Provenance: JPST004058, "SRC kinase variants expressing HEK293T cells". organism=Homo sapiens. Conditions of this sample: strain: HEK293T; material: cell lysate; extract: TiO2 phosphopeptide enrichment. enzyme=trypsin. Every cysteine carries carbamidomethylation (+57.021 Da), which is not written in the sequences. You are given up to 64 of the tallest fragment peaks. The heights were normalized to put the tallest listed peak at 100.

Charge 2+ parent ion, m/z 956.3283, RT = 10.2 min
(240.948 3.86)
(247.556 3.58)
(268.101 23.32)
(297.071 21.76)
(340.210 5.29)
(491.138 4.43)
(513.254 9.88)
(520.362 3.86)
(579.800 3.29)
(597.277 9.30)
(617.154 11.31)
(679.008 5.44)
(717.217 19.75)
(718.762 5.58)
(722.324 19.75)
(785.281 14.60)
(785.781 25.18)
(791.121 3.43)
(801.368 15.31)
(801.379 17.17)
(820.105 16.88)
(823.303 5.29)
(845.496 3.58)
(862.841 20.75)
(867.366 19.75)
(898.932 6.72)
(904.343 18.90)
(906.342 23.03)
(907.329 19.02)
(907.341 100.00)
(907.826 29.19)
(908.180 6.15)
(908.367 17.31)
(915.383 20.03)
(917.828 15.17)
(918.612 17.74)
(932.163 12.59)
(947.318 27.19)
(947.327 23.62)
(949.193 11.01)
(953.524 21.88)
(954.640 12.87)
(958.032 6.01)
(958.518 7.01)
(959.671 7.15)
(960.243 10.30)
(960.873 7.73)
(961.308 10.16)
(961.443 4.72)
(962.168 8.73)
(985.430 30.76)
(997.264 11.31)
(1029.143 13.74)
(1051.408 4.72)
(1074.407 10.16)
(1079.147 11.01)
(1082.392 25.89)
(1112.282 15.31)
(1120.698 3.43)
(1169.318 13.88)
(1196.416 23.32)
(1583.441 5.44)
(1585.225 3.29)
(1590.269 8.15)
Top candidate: Y[+79.9663]VDEENS[+79.9663]DGETSNHR
Probability correct: 95%
Intensity explained: 33%; Backbone bonds with an ion: 7 of 14; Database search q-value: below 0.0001; Neutral mass: 1910.642 Da; Stretches of unproven order: Y1-V2, D3-E5, E10-T11, S12-R15
Fragment ions: y4 513.254; y5-NH3 597.277; y12-H2O²⁺ 718.762; y13²⁺ 785.281; y13²⁺ M+1 785.781; p-H3PO4²⁺ 907.341; y8 915.383; p-H2O²⁺ 947.318; b7 997.264; y9 1082.392; b8 1112.282; b9 1169.318; y10 1196.416; b13-NH3 1583.441